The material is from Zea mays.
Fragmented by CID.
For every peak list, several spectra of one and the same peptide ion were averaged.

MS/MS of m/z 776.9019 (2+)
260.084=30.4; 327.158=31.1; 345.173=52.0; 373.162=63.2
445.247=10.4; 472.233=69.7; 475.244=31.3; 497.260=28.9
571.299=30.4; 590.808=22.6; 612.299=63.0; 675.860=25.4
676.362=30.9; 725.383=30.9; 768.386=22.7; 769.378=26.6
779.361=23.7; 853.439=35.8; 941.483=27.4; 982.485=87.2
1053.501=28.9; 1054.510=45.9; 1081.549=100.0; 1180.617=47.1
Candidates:
1. DSGIVVEQLHAEAGK (prob. 99%)
Elemental formula: C66H109N19O24 | Cleavages seen: 9 of 14
Peak labels: 260.084 b3, 345.173 a4, 373.162 b4, 472.233 b5, 475.244 y5, 571.299 b6, 590.808 y11++, 612.299 y6, 675.860 y13++, 676.362 y13++ M+1, 725.383 y7, 768.386 parent-NH3++, 853.439 y8, 941.483 b9, 982.485 y9, 1081.549 y10, 1180.617 y11